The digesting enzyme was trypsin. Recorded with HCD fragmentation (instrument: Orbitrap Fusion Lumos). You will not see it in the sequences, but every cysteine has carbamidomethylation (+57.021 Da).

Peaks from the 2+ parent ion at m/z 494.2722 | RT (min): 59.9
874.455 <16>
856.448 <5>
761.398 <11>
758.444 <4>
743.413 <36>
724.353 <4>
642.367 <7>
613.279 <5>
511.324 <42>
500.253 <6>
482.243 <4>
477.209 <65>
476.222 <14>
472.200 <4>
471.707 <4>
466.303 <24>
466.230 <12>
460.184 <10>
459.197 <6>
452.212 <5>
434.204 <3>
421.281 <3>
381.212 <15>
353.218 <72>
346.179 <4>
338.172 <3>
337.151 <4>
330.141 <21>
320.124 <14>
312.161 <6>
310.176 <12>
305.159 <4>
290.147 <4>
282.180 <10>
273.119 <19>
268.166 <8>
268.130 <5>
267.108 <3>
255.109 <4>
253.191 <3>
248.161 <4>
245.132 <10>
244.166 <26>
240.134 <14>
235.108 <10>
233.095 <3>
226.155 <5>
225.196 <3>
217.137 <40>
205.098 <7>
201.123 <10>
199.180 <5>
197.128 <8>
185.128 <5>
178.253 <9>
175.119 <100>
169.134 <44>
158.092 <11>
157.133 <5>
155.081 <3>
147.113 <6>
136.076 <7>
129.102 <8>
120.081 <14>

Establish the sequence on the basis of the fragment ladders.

At charge 2+, a precursor m/z of 494.2722 gives a neutral mass of 986.530 Da.

In the y series, reading runs from the C-terminus and begins at water plus a proton (19.018):
y1 147.113: +128.095 = K
y2 244.166: +97.053 = P
y? 511.324: +267.158 = unidentified residues
y? 642.367: +131.043 = M
y? 743.413: +101.046 = T
y? 874.455: +131.042 = M
What is left from the last y ion to MH+: 113.08 = L/I

b ions read from the N-terminal end; the starting point is a proton (1.007):
b2 245.132: +244.125 = tentatively F + P, or L/I + M, order unknown
b3 346.179: +101.047 = T

So far the sequence reads LMTM[gap 267.158]PK, with masses in place of the unread parts. Leu and Ile weigh the same, so both are written L.

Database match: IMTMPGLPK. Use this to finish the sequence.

267.158 = PGL (calculated 267.158)
The whole peptide comes to 986.529 Da, against 986.530 measured.

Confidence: 99%
What each peak is:
  129.102 y1-H2O
  147.113 y1
  217.137 a2
  226.155 y2-H2O
  244.166 y2
  245.132 b2
  268.166 int(PGL)
  346.179 b3
  511.324 y5
  613.279 b6-H2O
  642.367 y6
  743.413 y7
  856.448 y8-H2O
  874.455 y8